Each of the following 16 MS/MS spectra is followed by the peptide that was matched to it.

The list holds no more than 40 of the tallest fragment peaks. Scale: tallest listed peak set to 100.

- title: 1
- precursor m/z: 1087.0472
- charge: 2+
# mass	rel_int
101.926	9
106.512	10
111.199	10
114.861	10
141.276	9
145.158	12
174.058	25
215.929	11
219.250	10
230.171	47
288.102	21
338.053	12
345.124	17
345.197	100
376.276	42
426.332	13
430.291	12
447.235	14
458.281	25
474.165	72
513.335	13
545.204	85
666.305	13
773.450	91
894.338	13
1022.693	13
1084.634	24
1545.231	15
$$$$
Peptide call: (ac)-MNGEAIC(cam)SALPTIPYHK(tmt)
Conf.: probable, 90%
Calculated monoisotopic mass: 2172.0910 Da; Precursor mass error: -5.1 ppm; Matched intensity: 59%; Bonds covered: 9 of 16; Protein match: Receptor-interacting serine/threonine-protein kinase 2 (RIPK2, O43353)
Fragment matches: 174.058 is b(1), 230.171 is intact tag, 288.102 is b(2), 345.124 is b(3), 376.276 is y(1), 474.165 is b(4), 513.335 is y(2), 545.204 is b(5), 773.450 is y(4), 1084.634 is y(7)

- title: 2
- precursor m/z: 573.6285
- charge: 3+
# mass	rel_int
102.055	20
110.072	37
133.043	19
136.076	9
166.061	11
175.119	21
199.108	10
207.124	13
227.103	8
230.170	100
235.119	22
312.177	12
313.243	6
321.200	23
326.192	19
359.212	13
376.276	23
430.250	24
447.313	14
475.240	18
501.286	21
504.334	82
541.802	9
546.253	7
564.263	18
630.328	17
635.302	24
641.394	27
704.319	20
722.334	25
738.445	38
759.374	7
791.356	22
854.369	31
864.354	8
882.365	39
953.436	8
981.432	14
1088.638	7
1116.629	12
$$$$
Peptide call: (tmt)-SC(cam)SASC(cam)VPHGAK(tmt)
Conf.: confident, 99%
Calculated monoisotopic mass: 1717.8646 Da; Precursor mass error: -0.5 ppm; Matched intensity: 69%; Bonds covered: 9 of 11; Protein match: Tyrosine-protein kinase ABL1 (ABL1, P00519)
Fragment matches: 110.072 is immonium H, 133.043 is immonium C(cam), 207.124 is PH-CO internal, 230.170 is intact tag, 235.119 is PH internal, 321.200 is y(4)(2+), 376.276 is y(1), 447.313 is y(2), 504.334 is y(3), 546.253 is b(3)-H2O, 564.263 is b(3), 635.302 is b(4), 641.394 is y(4), 704.319 is b(5)-H2O, 722.334 is b(5), 738.445 is y(5), 854.369 is a(6), 864.354 is b(6)-H2O, 882.365 is b(6), 953.436 is a(7), 981.432 is b(7)

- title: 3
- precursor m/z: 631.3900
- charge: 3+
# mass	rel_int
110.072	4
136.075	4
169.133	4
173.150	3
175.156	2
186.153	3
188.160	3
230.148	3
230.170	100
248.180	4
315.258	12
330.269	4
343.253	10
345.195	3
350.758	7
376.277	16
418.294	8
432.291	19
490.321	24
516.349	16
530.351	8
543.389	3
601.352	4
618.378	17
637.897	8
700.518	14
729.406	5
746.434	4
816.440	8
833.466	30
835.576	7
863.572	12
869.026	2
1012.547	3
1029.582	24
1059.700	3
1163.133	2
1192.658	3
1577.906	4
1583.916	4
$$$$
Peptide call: (tmt)-LK(tmt)YPVSQQNK(tmt)
Conf.: confident, 99%
Calculated monoisotopic mass: 1891.1500 Da; Precursor mass error: -0.9 ppm; Matched intensity: 82%; Bonds covered: 8 of 9; Protein match: Tyrosine-protein kinase BTK (BTK, Q06187)
Fragment matches: 136.075 is immonium Y, 230.170 is intact tag, 315.258 is a(1), 343.253 is b(1), 350.758 is b(2)(2+), 376.277 is y(1), 432.291 is b(3)(2+), 490.321 is y(2), 530.351 is b(5)(2+), 601.352 is y(3)-NH3, 618.378 is y(3), 637.897 is b(7)(2+), 700.518 is b(2), 729.406 is y(4)-NH3, 746.434 is y(4), 816.440 is y(5)-NH3, 833.466 is y(5), 835.576 is a(3), 863.572 is b(3), 1012.547 is y(7)-NH3, 1029.582 is y(7), 1059.700 is b(5), 1192.658 is y(8)

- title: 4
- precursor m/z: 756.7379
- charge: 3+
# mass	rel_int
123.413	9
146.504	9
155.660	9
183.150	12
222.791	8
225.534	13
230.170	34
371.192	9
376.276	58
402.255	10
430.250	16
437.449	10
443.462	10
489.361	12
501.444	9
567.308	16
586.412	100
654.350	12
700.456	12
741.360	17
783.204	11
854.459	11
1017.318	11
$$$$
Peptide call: (tmt)-AEHSSINQENGTANPIK(tmt)
Conf.: confident, 99%
Calculated monoisotopic mass: 2267.1912 Da; Precursor mass error: +0.3 ppm; Matched intensity: 70%; Bonds covered: 9 of 16; Protein match: BMP-2-inducible protein kinase (BMP2K, Q9NSY1)
Fragment matches: 230.170 is intact tag, 371.192 is b(5)(2+), 376.276 is y(1), 402.255 is a(2), 430.250 is b(2), 489.361 is y(2), 567.308 is b(3), 586.412 is y(3), 654.350 is b(4), 700.456 is y(4), 854.459 is b(6)

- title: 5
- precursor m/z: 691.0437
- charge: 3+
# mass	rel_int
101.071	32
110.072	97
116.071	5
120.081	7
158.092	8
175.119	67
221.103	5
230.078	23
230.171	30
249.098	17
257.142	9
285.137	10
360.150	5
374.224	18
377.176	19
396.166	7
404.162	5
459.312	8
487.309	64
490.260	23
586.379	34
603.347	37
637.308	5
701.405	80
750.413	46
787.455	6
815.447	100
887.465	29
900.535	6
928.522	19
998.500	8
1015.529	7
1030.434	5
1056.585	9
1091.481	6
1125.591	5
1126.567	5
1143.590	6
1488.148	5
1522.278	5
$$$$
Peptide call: (tmt)-GSLVDNIQQHFLLSDR
Conf.: confident, 99%
Calculated monoisotopic mass: 2070.1061 Da; Precursor mass error: +1.5 ppm; Matched intensity: 92%; Bonds covered: 13 of 15; Protein match: Acidic fibroblast growth factor intracellular-binding protein (FIBP, O43427)
Fragment matches: 101.071 is immonium Q, 110.072 is immonium H, 120.081 is immonium F, 158.092 is y(1)-NH3, 175.119 is y(1), 230.078 is DN internal, 230.171 is intact tag, 257.142 is HF-CO internal, 285.137 is HF internal, 360.150 is y(3)-NH3, 374.224 is b(2), 377.176 is y(3), 459.312 is a(3), 487.309 is b(3), 490.260 is y(4), 586.379 is b(4), 603.347 is y(5), 701.405 is b(5), 750.413 is y(6), 787.455 is a(6), 815.447 is b(6), 887.465 is y(7), 900.535 is a(7), 928.522 is b(7), 998.500 is y(8)-NH3, 1015.529 is y(8), 1056.585 is b(8), 1125.591 is y(9)-H2O, 1126.567 is y(9)-NH3, 1143.590 is y(9)

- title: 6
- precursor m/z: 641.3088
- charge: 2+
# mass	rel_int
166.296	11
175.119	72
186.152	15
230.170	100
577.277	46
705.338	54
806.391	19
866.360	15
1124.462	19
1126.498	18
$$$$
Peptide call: (tmt)-WSSDEC(cam)LR
Conf.: probable, 90%
Calculated monoisotopic mass: 1280.6022 Da; Precursor mass error: +0.6 ppm; Matched intensity: 78%; Bonds covered: 3 of 7; Protein match: Bone morphogenetic protein receptor type-1B (BMPR1B, O00238)
Fragment matches: 175.119 is y(1), 230.170 is intact tag, 577.277 is y(4), 705.338 is b(4), 866.360 is y(7)

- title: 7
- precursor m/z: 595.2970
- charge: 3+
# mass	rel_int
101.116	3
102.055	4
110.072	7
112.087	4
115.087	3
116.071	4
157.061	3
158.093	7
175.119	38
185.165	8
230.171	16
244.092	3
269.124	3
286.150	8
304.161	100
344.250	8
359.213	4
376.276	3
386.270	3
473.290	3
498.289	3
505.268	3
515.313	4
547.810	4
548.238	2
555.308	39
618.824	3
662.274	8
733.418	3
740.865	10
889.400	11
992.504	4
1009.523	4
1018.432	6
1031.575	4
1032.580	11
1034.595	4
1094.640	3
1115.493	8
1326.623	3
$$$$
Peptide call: (tmt)-ERGPPEGGLNEDER
Conf.: confident, 99%
Calculated monoisotopic mass: 1782.8699 Da; Precursor mass error: -0.4 ppm; Matched intensity: 79%; Bonds covered: 10 of 13; Protein match: Tyrosine-protein kinase ABL1 (ABL1, P00519)
Fragment matches: 102.055 is immonium E, 112.087 is immonium R-NH3, 158.093 is y(1)-NH3, 175.119 is y(1), 230.171 is intact tag, 244.092 is NE internal, 286.150 is y(2)-H2O, 304.161 is y(2), 359.213 is b(1), 498.289 is b(2)-NH3, 505.268 is b(8)(2+), 515.313 is b(2), 548.238 is y(4), 555.308 is b(3)-NH3, 618.824 is b(10)(2+), 662.274 is y(5), 740.865 is b(12)(2+), 889.400 is y(8), 992.504 is b(8)-NH3, 1009.523 is b(8), 1018.432 is y(9), 1115.493 is y(10)

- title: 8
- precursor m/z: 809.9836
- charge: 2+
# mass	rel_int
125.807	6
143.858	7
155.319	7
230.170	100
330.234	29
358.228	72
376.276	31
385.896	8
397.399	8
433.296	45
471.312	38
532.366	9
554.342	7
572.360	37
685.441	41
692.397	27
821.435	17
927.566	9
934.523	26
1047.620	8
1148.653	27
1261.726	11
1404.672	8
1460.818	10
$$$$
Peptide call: (tmt)-QITLLEC(cam)VGK(tmt)
Conf.: confident, 99%
Calculated monoisotopic mass: 1617.9530 Da; Precursor mass error: -0.2 ppm; Matched intensity: 88%; Bonds covered: 9 of 9; Protein match: Activin receptor type-1 (ACVR1, Q04771)
Fragment matches: 230.170 is intact tag, 330.234 is a(1), 358.228 is b(1), 376.276 is y(1), 433.296 is y(2), 471.312 is b(2), 532.366 is y(3), 572.360 is b(3), 685.441 is b(4), 692.397 is y(4), 821.435 is y(5), 927.566 is b(6), 934.523 is y(6), 1148.653 is y(8), 1261.726 is y(9)

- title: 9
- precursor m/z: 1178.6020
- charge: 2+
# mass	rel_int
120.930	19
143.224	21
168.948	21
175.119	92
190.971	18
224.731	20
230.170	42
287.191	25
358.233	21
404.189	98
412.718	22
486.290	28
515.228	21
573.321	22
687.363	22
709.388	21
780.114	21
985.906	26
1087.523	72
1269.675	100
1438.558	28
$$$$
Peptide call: (tmt)-GAGASGGPSTDPLAGLVLSDNDR
Conf.: probable, 90%
Calculated monoisotopic mass: 2355.1869 Da; Precursor mass error: +1.1 ppm; Matched intensity: 69%; Bonds covered: 8 of 22; Protein match: Mitogen-activated protein kinase 7 (MAPK7, Q13164)
Fragment matches: 175.119 is y(1), 230.170 is intact tag, 287.191 is b(1), 358.233 is b(2), 404.189 is y(3), 486.290 is b(4), 573.321 is b(5), 687.363 is b(7), 1087.523 is b(11), 1269.675 is y(12)

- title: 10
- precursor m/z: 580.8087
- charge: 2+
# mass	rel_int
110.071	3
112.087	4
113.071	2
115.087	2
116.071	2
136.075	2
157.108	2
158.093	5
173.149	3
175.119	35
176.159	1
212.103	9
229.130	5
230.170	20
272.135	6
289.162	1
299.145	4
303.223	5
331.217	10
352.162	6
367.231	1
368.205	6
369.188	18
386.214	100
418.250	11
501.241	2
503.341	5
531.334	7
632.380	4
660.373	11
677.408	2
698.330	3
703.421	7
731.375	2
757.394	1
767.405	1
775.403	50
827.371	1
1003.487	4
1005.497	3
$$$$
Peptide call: (tmt)-TSLEDPNR
Conf.: confident, 99%
Calculated monoisotopic mass: 1159.6036 Da; Precursor mass error: -0.7 ppm; Matched intensity: 85%; Bonds covered: 7 of 7; Protein match: Phosphorylase b kinase regulatory subunit beta (PHKB, Q93100)
Fragment matches: 112.087 is immonium R-NH3, 157.108 is y(1)-H2O, 158.093 is y(1)-NH3, 175.119 is y(1), 212.103 is PN internal, 230.170 is intact tag, 272.135 is y(2)-NH3, 289.162 is y(2), 303.223 is a(1), 331.217 is b(1), 368.205 is y(3)-H2O, 369.188 is y(3)-NH3, 386.214 is y(3), 418.250 is b(2), 501.241 is y(4), 503.341 is a(3), 531.334 is b(3), 632.380 is a(4), 660.373 is b(4), 757.394 is b(5)-H2O, 775.403 is b(5)

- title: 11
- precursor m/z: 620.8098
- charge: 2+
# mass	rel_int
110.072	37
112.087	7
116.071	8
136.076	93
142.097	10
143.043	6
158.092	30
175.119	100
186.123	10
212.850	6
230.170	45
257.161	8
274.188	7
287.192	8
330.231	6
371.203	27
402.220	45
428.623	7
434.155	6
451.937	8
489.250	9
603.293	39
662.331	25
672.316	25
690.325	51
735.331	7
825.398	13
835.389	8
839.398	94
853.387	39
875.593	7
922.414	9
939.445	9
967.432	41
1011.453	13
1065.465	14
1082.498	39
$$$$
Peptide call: (tmt)-GDSNSYNVR
Conf.: confident, 99%
Calculated monoisotopic mass: 1239.6047 Da; Precursor mass error: +0.3 ppm; Matched intensity: 77%; Bonds covered: 8 of 8; Protein match: Ephrin type-A receptor 2 (EPHA2, P29317)
Fragment matches: 112.087 is immonium R-NH3, 136.076 is immonium Y, 158.092 is y(1)-NH3, 175.119 is y(1), 230.170 is intact tag, 257.161 is y(2)-NH3, 274.188 is y(2), 287.192 is b(1), 371.203 is y(3)-NH3, 402.220 is b(2), 489.250 is b(3), 603.293 is b(4), 662.331 is a(5), 672.316 is b(5)-H2O, 690.325 is b(5), 825.398 is a(6), 839.398 is y(7), 853.387 is b(6), 967.432 is b(7)

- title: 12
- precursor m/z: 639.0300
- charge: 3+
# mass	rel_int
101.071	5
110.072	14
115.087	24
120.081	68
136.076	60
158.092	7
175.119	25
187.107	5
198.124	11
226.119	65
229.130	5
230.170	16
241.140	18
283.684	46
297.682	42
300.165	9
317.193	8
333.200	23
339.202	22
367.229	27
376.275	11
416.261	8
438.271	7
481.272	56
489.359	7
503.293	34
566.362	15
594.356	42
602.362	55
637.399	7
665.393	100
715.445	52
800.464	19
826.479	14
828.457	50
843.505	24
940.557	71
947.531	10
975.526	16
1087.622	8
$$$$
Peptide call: (tmt)-HNIAYFPQIVSVAAR
Conf.: confident, 99%
Calculated monoisotopic mass: 1914.0679 Da; Precursor mass error: +0.2 ppm; Matched intensity: 92%; Bonds covered: 13 of 14; Protein match: Isochorismatase domain-containing protein 2 (ISOC2, Q96AB3)
Fragment matches: 101.071 is immonium Q, 110.072 is immonium H, 120.081 is immonium F, 136.076 is immonium Y, 158.092 is y(1)-NH3, 175.119 is y(1), 187.107 is VS internal, 198.124 is PQ-CO internal, 226.119 is PQ internal, 229.130 is y(2)-NH3, 230.170 is intact tag, 241.140 is b(2)(2+), 297.682 is b(3)(2+), 300.165 is y(3)-NH3, 317.193 is y(3), 333.200 is b(4)(2+), 339.202 is PQI internal, 367.229 is b(1), 416.261 is y(4), 438.271 is PQIV internal, 481.272 is b(2), 503.293 is y(5), 566.362 is a(3), 594.356 is b(3), 602.362 is y(6), 637.399 is a(4), 665.393 is b(4), 715.445 is y(7), 800.464 is a(5), 826.479 is y(8)-NH3, 828.457 is b(5), 843.505 is y(8), 940.557 is y(9), 947.531 is a(6), 975.526 is b(6), 1087.622 is y(10)

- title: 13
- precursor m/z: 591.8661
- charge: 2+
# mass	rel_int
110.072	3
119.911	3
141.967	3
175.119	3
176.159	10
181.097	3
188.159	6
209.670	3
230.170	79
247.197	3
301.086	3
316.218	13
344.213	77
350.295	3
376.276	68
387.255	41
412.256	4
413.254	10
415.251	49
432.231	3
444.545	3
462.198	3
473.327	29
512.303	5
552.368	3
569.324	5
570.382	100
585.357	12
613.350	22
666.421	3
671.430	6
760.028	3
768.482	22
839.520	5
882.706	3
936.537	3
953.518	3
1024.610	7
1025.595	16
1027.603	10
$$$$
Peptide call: (tmt)-NAPTPPK(tmt)
Conf.: confident, 99%
Calculated monoisotopic mass: 1181.7174 Da; Precursor mass error: +0.2 ppm; Matched intensity: 82%; Bonds covered: 6 of 6; Protein match: Tyrosine-protein kinase ABL2 (ABL2, P42684)
Fragment matches: 230.170 is intact tag, 316.218 is a(1), 344.213 is b(1), 376.276 is y(1), 387.255 is a(2), 415.251 is b(2), 473.327 is y(2), 512.303 is b(3), 552.368 is y(3)-H2O, 570.382 is y(3), 585.357 is a(4), 613.350 is b(4), 671.430 is y(4), 768.482 is y(5), 839.520 is y(6)

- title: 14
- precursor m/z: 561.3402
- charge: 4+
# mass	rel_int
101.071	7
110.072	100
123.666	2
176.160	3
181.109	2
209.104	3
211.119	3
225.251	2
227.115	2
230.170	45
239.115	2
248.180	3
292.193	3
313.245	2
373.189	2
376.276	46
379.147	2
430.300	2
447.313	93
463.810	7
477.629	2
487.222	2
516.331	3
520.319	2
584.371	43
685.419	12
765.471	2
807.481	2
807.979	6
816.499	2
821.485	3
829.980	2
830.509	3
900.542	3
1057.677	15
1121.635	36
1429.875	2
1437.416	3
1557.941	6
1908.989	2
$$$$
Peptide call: (tmt)-K(tmt)LSRPFQNQTHAK(tmt)
Conf.: probable, 90%
Calculated monoisotopic mass: 2241.3315 Da; Precursor mass error: +0.1 ppm; Matched intensity: 77%; Bonds covered: 5 of 12
Fragment matches: 101.071 is immonium Q, 110.072 is immonium H, 181.109 is HA-CO internal, 209.104 is HA internal, 211.119 is TH-CO internal, 230.170 is intact tag, 239.115 is TH internal, 373.189 is PFQ internal, 376.276 is y(1), 447.313 is y(2), 463.810 is b(4)-NH3(2+), 584.371 is y(3), 685.419 is y(4), 821.485 is b(10)-NH3(2+), 1429.875 is b(8)

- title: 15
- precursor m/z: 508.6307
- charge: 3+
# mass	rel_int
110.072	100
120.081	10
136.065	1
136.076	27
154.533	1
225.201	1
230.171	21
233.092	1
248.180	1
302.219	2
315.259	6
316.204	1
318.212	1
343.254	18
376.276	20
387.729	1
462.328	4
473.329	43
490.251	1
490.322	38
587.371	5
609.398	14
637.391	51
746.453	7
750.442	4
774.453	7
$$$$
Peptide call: (tmt)-LFFHYNPK(tmt)
Conf.: confident, 99%
Calculated monoisotopic mass: 1522.8702 Da; Precursor mass error: +0.0 ppm; Matched intensity: 97%; Bonds covered: 7 of 7; Protein match: Insulin receptor (INSR, P06213)
Fragment matches: 110.072 is immonium H, 120.081 is immonium F, 136.076 is immonium Y, 230.171 is intact tag, 315.259 is a(1), 343.254 is b(1), 376.276 is y(1), 387.729 is b(4)(2+), 462.328 is a(2), 473.329 is y(2), 490.322 is b(2), 587.371 is y(3), 609.398 is a(3), 637.391 is b(3), 746.453 is a(4), 750.442 is y(4), 774.453 is b(4)

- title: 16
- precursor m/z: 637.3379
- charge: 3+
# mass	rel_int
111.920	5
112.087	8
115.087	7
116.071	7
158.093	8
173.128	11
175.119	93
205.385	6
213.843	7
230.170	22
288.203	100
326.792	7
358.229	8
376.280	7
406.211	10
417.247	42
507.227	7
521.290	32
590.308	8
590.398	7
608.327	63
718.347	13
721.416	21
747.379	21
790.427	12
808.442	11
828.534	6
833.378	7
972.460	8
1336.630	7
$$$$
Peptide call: (tmt)-GAYSLSIRDWDEIR
Conf.: confident, 99%
Calculated monoisotopic mass: 1908.9897 Da; Precursor mass error: +1.2 ppm; Matched intensity: 83%; Bonds covered: 10 of 13; Protein match: Tyrosine-protein kinase Yes (YES1, P07947)
Fragment matches: 112.087 is immonium R-NH3, 158.093 is y(1)-NH3, 175.119 is y(1), 230.170 is intact tag, 288.203 is y(2), 358.229 is b(2), 417.247 is y(3), 521.290 is b(3), 590.308 is b(4)-H2O, 608.327 is b(4), 718.347 is y(5), 721.416 is b(5), 747.379 is b(11)(2+), 790.427 is b(6)-H2O, 808.442 is b(6), 833.378 is y(6), 972.460 is y(7)-NH3

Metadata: The sample was prepared from Homo sapiens. Protease used: trypsin.